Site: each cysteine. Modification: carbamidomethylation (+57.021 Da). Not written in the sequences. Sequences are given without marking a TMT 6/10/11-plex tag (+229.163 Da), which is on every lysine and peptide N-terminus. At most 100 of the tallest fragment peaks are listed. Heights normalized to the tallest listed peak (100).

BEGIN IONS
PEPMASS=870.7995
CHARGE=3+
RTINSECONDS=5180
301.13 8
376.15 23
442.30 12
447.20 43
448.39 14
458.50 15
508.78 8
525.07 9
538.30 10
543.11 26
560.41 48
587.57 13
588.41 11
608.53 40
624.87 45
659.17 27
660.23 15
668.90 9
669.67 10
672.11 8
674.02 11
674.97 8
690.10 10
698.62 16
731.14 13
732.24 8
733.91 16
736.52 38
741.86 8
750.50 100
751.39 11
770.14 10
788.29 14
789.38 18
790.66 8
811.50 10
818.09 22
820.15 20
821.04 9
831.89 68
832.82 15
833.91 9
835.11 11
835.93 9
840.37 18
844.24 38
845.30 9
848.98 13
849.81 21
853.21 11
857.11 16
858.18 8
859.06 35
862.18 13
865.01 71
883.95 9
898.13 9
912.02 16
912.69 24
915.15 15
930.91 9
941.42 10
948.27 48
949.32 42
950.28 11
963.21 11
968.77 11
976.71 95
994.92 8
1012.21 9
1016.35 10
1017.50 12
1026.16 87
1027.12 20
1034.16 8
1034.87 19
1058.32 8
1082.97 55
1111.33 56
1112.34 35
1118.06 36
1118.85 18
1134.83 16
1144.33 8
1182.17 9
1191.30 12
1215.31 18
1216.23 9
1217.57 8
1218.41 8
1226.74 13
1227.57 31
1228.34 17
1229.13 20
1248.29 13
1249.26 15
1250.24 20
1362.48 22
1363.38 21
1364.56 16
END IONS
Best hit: LAEMGLATQAFHYCEVIAK (0.99)
Modifications: only the fixed ones | Elemental formula: C112[13C]8H190N26[15N]2O32S2 | Share of listed intensity explained: 51% | Backbone bonds with an ion: 16 of 18 | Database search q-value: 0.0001 | Protein's organism: Mus musculus | Precursor neutral mass: 2609.377 Da | Residues whose order the peaks leave open: A2-E3, A7-T8
Explained peaks: y1 376.15 | y2 447.20 | y2 M+1 448.39 | b8²⁺ 508.78 | b3-H2O 525.07 | b3 543.11 | b10²⁺ 608.53 | y8²⁺ 624.87 | y4 659.17 | y4 M+1 660.23 | y9²⁺ 698.62 | b5 731.14 | y10²⁺ 733.91 | b12²⁺ 750.50 | y5 788.29 | b13²⁺ 831.89 | b6 844.24 | b6 M+1 845.30 | y13²⁺ 883.95 | b14²⁺ 912.02 | y6 948.27 | y15²⁺ 968.77 | b15²⁺ 976.71 | b8 1016.35 | b16²⁺ 1026.16 | b17²⁺ 1082.97 | y7 1111.33 | y7 M+1 1112.34 | b18²⁺ 1118.06 | y18²⁺ 1134.83 | b9 1144.33 | y8 1248.29 | b11 1362.48 | b11 M+1 1363.38

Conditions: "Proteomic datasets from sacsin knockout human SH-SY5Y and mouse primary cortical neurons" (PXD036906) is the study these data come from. Taxon: Mus musculus. Proteolytic enzyme: trypsin. For these spectra the fragmentation method was CID. Fragments were measured at unit resolution, so match them within 0.5 m/z.